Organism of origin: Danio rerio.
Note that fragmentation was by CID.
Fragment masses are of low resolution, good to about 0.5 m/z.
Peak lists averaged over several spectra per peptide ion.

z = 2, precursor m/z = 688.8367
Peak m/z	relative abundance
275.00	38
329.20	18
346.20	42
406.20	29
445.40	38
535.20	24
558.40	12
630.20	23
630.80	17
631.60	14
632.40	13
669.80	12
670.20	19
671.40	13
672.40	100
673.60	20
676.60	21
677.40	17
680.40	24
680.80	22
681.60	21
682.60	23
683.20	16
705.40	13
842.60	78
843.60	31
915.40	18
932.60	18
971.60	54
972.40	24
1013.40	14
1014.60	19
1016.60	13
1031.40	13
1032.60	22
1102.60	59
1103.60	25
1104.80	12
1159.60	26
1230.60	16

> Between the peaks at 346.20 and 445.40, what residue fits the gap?
The two peaks differ by 99.20; this matches valine (V), residue mass 99.07.

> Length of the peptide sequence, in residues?
It contains 12 residues.

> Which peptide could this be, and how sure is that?
  NC[+57.0215]MEGINLVQAK (prob. 99%)

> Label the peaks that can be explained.
672.40 y6; 842.60 y8; 1102.60 y10; 971.60 y9; 346.20 y3; 445.40 y4; 275.00 b2; 843.60 y8 isotope; 406.20 b3; 1159.60 b10; 1103.60 y10 isotope; 535.20 b4; 972.40 y9 isotope; 673.60 y6 isotope; 329.20 y3-NH3; 915.40 b8-NH3; 1230.60 b11; 1013.40 b9-H2O; 1031.40 b9; 705.40 b6; 558.40 y5

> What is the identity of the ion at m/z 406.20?
The identity of the m/z 406.20 peak is b3: the first 3 residues (NCM), charge 1+.